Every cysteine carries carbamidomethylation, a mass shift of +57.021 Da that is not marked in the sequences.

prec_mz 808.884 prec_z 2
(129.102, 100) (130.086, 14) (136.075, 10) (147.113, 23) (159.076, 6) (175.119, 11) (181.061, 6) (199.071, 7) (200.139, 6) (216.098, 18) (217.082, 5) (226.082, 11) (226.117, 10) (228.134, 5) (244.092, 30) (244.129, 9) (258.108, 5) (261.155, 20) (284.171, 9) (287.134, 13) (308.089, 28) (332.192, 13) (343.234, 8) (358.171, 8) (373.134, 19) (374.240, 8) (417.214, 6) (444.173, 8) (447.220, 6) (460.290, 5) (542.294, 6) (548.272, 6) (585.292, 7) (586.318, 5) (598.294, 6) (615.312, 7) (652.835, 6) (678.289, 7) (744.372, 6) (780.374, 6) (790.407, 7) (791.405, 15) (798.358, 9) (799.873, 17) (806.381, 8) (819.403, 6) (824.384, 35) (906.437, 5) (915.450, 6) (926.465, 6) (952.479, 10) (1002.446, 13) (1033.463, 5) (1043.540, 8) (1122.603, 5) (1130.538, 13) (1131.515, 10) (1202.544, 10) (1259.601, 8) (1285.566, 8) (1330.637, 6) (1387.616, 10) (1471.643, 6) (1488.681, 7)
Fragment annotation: 147.113 = y1+; 261.155 = y2+; 332.192 = y3+; 447.220 = y4+; 548.272 = y5+; 798.358 = y7+; 1002.446 = y9+; 1131.515 = y10+; 1202.544 = y11+; 1387.616 = y13+; 1488.681 = y14+; 615.312 = b6+; 819.403 = b8+; 906.437 = b9+; 1285.566 = b12+; 129.102 = y1-H2O+; 130.086 = y1-NH3+; 244.129 = y2-NH3+; 1471.643 = y14-NH3+; 598.294 = b6-NH3+; 791.405 = a8+; 799.873 = parent-H2O++; 258.108 = int AEG; 287.134 = int TGQ; 358.171 = int TGQA; 136.075 = Y immonium
Ranked matches:
- KTGQAEGFSYTDANK (0.99)
Molecular formula: C69H105N19O26 | Backbone bonds with an ion: 12 of 14 | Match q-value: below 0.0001 | Source protein: Cytochrome c (cyc, Q6IQM2) | Location: 40-54 | Protein's organism: Danio rerio | Measured neutral mass: 1615.753 Da

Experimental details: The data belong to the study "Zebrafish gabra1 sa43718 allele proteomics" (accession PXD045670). The sample was obtained from Danio rerio. The digestion used trypsin. Spectrometer: Q Exactive.